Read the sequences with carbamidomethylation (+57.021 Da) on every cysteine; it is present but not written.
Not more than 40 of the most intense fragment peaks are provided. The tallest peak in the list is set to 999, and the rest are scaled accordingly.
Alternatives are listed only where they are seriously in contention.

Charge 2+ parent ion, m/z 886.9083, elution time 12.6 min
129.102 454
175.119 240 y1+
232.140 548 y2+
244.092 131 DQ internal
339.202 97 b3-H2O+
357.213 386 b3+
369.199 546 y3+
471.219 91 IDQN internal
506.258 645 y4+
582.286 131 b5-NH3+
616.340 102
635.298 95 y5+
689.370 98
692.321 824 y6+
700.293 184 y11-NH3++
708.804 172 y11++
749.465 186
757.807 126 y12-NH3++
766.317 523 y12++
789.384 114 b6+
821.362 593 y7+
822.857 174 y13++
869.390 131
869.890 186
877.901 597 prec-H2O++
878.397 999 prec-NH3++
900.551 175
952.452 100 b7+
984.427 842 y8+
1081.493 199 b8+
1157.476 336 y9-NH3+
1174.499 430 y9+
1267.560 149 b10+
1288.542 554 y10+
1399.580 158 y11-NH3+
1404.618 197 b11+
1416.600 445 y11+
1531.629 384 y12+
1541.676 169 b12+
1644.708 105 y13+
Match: KIDQNW[Trp->Kynurenin]YEGEHHGR (prob. 90%)
PTMs: oxidation to kynurenine on W6 | Monoisotopic mass: 1771.8026 Da | Intensity explained: 89% | Cleavages seen: 13 of 13 | Protein: Sorbin and SH3 domain-containing protein 2 (SORBS2, O94875) | Position in protein: 895-908 | Taxon: Homo sapiens | Measured neutral mass: 1771.802 Da

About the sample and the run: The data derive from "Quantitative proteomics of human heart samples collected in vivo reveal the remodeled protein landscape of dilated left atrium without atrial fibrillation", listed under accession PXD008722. The biological source of the sample is Homo sapiens. The sample: material: right atrium biopsy; clinical group: mitral valve regurgitation; fraction: 11. Digest: trypsin. Setup: Q Exactive, HCD.